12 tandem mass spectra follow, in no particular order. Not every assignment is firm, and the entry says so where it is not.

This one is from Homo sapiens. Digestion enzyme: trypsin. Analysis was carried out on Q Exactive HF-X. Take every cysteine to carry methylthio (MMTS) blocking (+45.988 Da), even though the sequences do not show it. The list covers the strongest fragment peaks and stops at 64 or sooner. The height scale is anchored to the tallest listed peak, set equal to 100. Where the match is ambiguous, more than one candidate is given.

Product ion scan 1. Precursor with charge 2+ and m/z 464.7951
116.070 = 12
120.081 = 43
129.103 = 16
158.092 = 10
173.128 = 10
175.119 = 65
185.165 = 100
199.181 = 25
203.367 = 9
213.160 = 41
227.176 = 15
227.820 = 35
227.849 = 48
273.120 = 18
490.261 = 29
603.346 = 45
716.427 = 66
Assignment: VIILSLDR (0.90)
Calculated mass: 927.5753 Da; Mass error: +0.4 ppm; Intensity explained: 71%; Protein: Eukaryotic translation initiation factor 4 gamma 2 (EIF4G2, P78344); Position in protein: 585-592; Taxon: Homo sapiens
Assignments: 158.09 y1-NH3, 175.12 y1, 185.17 a2, 199.18 II-CO internal, 213.16 b2, 227.18 II internal, 273.12 y2-NH3, 490.26 y4, 603.35 y5, 716.43 y6

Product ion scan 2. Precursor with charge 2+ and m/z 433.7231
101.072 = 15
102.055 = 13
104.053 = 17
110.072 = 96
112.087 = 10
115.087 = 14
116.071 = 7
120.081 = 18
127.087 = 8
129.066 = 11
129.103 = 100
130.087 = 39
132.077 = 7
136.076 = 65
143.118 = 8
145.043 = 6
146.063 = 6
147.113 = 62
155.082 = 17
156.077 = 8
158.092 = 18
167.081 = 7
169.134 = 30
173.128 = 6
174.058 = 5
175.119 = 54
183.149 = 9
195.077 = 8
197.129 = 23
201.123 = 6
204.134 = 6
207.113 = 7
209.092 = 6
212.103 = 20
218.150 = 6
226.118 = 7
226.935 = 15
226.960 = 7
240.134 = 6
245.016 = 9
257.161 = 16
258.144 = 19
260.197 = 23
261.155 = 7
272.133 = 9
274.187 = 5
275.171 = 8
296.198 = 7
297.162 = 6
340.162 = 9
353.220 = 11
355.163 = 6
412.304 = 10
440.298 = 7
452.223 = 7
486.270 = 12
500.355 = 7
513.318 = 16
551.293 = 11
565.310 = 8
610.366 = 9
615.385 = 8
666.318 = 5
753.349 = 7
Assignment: LSDVYNR (0.85)
Calculated mass: 865.4294 Da; Mass error: +2.6 ppm; Intensity explained: 19%; Protein: Phenazine biosynthesis-like domain-containing protein (PBLD, P30039); Position in protein: 165-171; Taxon: Homo sapiens
Assignments: 112.09 imm. R-NH3, 136.08 imm. Y, 158.09 y1-NH3, 173.13 a2, 175.12 y1, 201.12 b2, 272.13 y2-NH3, 452.22 y3, 551.29 y4, 666.32 y5, 753.35 y6

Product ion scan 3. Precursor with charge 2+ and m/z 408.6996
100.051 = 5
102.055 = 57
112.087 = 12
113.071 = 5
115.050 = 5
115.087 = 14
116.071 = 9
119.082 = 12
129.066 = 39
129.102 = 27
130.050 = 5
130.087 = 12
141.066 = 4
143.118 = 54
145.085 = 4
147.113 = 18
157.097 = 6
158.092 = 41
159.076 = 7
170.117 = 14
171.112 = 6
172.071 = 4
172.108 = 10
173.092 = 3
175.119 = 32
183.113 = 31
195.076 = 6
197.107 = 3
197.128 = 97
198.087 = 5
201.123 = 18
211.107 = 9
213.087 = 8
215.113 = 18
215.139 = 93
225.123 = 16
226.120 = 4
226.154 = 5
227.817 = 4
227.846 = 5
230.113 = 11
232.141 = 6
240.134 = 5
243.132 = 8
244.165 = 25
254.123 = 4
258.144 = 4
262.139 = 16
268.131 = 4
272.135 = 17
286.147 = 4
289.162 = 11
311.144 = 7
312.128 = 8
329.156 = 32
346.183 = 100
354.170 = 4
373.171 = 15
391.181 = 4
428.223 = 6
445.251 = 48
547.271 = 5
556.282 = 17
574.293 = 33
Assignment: unassigned

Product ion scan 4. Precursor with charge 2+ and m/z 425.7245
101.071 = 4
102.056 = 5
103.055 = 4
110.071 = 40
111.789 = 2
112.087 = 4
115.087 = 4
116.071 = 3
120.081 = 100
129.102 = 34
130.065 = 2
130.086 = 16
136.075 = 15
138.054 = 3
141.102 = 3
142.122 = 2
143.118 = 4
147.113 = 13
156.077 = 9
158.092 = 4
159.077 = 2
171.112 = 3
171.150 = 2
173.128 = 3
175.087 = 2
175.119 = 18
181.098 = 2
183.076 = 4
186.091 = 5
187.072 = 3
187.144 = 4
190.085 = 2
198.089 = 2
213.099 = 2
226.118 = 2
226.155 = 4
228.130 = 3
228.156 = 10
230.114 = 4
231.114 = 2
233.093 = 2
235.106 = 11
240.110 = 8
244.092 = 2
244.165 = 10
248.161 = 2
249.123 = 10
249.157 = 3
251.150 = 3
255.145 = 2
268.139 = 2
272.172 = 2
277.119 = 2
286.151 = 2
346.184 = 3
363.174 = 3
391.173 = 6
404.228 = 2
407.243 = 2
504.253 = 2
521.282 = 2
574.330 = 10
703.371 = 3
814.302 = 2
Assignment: not identified

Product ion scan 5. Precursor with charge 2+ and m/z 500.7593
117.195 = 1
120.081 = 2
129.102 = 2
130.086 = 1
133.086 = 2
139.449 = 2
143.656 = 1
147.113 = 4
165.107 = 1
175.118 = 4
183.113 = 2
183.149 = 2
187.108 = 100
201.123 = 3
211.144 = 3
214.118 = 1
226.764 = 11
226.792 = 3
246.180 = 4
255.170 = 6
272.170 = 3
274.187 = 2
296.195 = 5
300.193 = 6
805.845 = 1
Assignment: no confident match

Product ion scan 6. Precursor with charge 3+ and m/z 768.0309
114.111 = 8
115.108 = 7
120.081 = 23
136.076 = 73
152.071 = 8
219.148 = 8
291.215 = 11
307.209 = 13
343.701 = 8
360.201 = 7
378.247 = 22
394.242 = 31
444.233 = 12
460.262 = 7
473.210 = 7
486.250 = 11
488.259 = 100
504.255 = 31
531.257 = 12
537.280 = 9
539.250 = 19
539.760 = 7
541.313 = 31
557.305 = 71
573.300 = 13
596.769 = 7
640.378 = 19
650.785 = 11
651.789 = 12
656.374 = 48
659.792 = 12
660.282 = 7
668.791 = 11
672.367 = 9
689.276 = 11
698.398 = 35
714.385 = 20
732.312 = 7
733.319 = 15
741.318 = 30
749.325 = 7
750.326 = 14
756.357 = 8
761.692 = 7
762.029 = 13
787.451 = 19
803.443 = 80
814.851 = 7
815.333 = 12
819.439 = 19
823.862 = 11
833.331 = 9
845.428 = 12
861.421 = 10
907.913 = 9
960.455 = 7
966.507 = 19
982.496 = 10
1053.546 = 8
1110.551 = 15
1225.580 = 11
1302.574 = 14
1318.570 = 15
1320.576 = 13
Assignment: not identified

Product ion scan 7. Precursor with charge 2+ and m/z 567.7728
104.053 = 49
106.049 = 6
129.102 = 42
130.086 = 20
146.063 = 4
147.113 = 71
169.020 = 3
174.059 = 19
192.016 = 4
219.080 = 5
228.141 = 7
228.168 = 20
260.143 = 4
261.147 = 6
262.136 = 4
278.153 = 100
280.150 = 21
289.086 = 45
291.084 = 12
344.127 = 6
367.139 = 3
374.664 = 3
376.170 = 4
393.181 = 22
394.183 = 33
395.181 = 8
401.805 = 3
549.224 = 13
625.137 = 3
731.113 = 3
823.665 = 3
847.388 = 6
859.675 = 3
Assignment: unknown

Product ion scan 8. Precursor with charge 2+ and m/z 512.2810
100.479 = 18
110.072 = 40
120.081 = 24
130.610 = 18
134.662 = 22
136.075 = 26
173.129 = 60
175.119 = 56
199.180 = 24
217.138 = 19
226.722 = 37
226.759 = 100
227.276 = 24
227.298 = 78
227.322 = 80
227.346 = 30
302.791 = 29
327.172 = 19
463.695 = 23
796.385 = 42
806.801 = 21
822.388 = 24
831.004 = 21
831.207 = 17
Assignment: no confident match

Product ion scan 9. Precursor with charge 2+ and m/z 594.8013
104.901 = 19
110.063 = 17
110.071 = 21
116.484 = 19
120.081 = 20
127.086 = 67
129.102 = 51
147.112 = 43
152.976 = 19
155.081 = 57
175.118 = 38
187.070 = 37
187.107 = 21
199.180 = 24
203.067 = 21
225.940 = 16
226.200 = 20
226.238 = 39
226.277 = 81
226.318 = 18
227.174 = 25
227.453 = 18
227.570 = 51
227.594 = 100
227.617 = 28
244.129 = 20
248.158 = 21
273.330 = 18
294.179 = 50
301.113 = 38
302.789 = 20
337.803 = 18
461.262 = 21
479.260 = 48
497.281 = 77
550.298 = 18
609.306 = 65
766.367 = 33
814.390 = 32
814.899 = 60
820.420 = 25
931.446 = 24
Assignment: unknown

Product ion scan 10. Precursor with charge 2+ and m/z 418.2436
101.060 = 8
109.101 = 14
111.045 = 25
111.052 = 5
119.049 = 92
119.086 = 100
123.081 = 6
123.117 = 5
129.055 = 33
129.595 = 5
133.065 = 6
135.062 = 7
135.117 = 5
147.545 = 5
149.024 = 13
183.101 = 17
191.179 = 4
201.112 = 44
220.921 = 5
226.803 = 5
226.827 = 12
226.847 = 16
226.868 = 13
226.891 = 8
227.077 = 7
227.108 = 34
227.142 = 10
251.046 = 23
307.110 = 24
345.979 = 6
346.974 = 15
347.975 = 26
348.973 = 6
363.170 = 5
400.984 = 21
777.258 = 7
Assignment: no reliable match

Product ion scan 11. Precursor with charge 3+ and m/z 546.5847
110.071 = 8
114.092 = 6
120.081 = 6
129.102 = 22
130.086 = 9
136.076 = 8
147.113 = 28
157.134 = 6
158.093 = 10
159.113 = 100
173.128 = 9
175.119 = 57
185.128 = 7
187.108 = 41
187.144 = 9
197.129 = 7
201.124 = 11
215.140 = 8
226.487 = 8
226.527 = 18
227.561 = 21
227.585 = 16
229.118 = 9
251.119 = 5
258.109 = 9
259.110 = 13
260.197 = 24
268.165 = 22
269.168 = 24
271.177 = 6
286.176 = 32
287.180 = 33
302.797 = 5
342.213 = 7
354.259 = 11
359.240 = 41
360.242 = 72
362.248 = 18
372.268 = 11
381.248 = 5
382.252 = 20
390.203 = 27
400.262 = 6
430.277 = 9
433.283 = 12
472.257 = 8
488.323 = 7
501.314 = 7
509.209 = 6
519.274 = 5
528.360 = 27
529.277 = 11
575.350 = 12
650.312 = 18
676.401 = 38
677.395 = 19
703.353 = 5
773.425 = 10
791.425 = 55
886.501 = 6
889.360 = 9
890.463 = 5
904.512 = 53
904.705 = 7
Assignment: KGDSNANSDVCAAALR (0.90)
Calculated mass: 1636.7297 Da; Mass error: +1.5 ppm; Intensity explained: 14%; Protein: Proline-, glutamic acid- and leucine-rich protein 1 (PELP1, Q8IZL8); Position in protein: 512-527; Taxon: Homo sapiens
Assignments: 158.09 y1-NH3, 175.12 y1, 271.18 y2-NH3, 342.21 y3-NH3, 359.24 y3, 430.28 y4, 501.31 y5, 650.31 y6, 889.36 b9

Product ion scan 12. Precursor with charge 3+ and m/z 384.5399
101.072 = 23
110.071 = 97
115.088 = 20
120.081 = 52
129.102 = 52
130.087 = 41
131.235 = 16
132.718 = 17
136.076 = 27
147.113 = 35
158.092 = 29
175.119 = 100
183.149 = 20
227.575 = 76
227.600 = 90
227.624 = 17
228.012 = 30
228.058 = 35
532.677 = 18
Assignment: unassigned